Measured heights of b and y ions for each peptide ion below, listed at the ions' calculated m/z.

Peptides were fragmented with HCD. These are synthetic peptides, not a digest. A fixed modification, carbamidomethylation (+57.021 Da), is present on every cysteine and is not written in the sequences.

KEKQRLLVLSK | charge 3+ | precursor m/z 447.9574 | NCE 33
607.385 | 100 y10(2+)
234.145 | 79 y2
498.322 | 68 b8(2+)
147.113 | 62 y1
542.864 | 51 y9(2+)
448.787 | 43 b7(2+)
554.864 | 32 b9(2+)
598.380 | 29 b10(2+)
347.229 | 25 y3
478.816 | 16 y8(2+)
446.297 | 11 y4
995.636 | 11 b8
896.568 | 8 b7
956.625 | 8 y8
258.145 | 6 b2
392.245 | 6 b6(2+)
559.381 | 6 y5
335.703 | 5 b5(2+)
672.465 | 3 y6
828.567 | 3 y7
414.787 | 2 y7(2+)
783.484 | 2 b6

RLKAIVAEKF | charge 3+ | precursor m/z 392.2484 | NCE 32
469.325 | 100 b4
294.181 | 83 y2
398.287 | 69 b3
494.261 | 52 y4
166.086 | 41 y1
235.166 | 39 b4(2+)
582.409 | 35 b5
593.329 | 35 y5
270.192 | 22 b2
423.224 | 20 y3
291.708 | 17 b5(2+)
881.557 | 15 b8
752.514 | 10 b7
681.477 | 7 b6
706.413 | 3 y6
297.168 | 2 y5(2+)
199.647 | 1 b3(2+)
341.242 | 1 b6(2+)
505.329 | 1 b9(2+)

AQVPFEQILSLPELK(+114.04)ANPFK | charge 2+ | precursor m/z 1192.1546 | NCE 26
1043.073 | 100 y17(2+)
1157.631 | 88 y9
1357.747 | 35 y11
1470.832 | 23 y12
913.478 | 21 b8
1092.607 | 20 y18(2+)
200.103 | 18 b2
1026.562 | 18 b9
1270.715 | 18 y10
1226.678 | 13 b11
391.234 | 11 y3
299.171 | 10 b3
1583.916 | 10 y13
800.394 | 9 b7
672.335 | 8 b6
1113.594 | 8 b10
576.314 | 7 y5
818.452 | 7 y6
505.277 | 5 y4
1711.974 | 4 y14
931.536 | 3 y7
543.293 | 2 b5

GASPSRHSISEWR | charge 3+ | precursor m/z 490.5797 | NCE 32
627.821 | 100 y10(2+)
671.337 | 61 y11(2+)
577.273 | 38 y4
361.198 | 32 y2
129.066 | 21 b2
579.294 | 19 y9(2+)
175.119 | 9 y1
490.241 | 9 y3
690.357 | 9 y5
777.389 | 9 y6
216.098 | 8 b3
390.691 | 6 b8(2+)
914.448 | 5 y7
347.175 | 4 b7(2+)
693.343 | 3 b7
457.728 | 2 y7(2+)
535.778 | 2 y8(2+)
556.284 | 2 b6
706.855 | 2 y12(2+)
780.375 | 2 b8
490.749 | 1 b10(2+)

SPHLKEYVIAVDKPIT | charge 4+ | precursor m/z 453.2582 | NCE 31
573.324 | 100 y5
330.202 | 92 y3
120.066 | 83 y1
477.756 | 81 b8(2+)
372.219 | 33 y7(2+)
954.504 | 32 b8
672.393 | 29 y6
534.298 | 26 b9(2+)
458.297 | 24 y4
743.430 | 20 y7
569.816 | 18 b10(2+)
855.436 | 18 b7
435.235 | 16 b4
428.761 | 15 y8(2+)
322.151 | 13 b3
185.092 | 12 b2
692.373 | 9 b6
336.700 | 8 y6(2+)
563.330 | 7 b5
233.150 | 6 y2
428.222 | 6 b7(2+)
564.322 | 4 b15(3+)
1067.588 | 3 b9
1138.625 | 3 b10
526.628 | 2 b14(3+)
619.351 | 2 b11(2+)

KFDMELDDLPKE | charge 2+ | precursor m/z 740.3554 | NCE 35
373.208 | 100 y3
276.155 | 34 y2
994.419 | 28 b8
1107.503 | 18 b9
486.292 | 14 y4
391.198 | 12 b3
879.392 | 10 b7
651.281 | 8 b5
764.365 | 8 b6
1204.555 | 8 b10
1089.513 | 7 y9
601.319 | 6 y5
522.238 | 5 b4
716.346 | 5 y6
829.430 | 5 y7
958.473 | 5 y8
1351.609 | 5 y11
148.060 | 1 y1

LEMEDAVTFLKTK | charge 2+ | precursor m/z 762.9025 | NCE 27
641.839 | 100 y11(2+)
243.134 | 84 b2
1282.671 | 56 y11
737.456 | 52 y6
1022.588 | 48 y9
1151.631 | 44 y10
706.361 | 36 y12(2+)
836.524 | 32 y7
907.561 | 28 y8
248.160 | 20 y2
376.255 | 20 y3
374.174 | 16 b3
636.408 | 16 y5
489.340 | 12 y4
503.217 | 12 b4
618.244 | 12 b5
689.281 | 12 b6
147.113 | 8 y1
788.349 | 8 b7

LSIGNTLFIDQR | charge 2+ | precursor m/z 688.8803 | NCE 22
678.357 | 100 y5
588.822 | 95 y10(2+)
1063.553 | 82 y9
791.441 | 55 y6
418.204 | 50 y3
303.178 | 41 y2
531.289 | 41 y4
892.489 | 36 y7
1006.532 | 27 y8
632.338 | 23 y11(2+)
201.123 | 18 b2
1176.637 | 18 y10
371.229 | 14 b4
485.272 | 14 b5
586.320 | 14 b6
699.404 | 14 b7
1074.583 | 14 b10
532.280 | 9 y9(2+)
959.556 | 9 b9
175.119 | 5 y1
314.207 | 5 b3
846.472 | 5 b8
1263.669 | 5 y11